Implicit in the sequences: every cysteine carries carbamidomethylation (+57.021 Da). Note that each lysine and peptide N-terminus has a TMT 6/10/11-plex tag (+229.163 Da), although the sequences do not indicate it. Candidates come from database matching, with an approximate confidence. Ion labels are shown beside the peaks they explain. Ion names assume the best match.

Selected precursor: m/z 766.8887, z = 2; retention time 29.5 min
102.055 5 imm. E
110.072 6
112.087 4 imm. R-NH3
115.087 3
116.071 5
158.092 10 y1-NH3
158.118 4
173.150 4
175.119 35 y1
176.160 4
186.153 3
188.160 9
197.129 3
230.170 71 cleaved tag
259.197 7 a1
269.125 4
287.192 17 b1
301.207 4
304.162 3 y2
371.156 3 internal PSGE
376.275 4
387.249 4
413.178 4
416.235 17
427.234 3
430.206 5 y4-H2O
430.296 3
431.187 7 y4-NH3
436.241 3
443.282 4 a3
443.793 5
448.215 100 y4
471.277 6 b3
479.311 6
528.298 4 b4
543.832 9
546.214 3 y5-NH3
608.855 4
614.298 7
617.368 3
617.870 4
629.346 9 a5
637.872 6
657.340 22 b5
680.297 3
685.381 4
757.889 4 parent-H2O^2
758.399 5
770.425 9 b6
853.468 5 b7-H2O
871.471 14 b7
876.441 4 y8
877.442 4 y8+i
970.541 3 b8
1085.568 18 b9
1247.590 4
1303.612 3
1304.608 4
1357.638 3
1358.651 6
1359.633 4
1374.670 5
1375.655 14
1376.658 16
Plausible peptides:
1. GPSGELTVDGSER: high
Molecular formula: C60[13C]4H106N17[15N]O25
Monoisotopic mass: 1531.7681 Da
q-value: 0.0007
From protein: Tenascin XB (Tnxb, A0A5F8MPH8)
Species: Mus musculus

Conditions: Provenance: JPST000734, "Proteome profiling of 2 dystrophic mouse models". This one is from Mus musculus. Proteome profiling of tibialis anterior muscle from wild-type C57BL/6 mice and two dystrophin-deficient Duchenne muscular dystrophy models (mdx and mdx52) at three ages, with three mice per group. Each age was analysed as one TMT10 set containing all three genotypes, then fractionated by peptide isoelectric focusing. Peptides were produced with trypsin as the protease. Spectra from Q Exactive, fragmentation method HCD.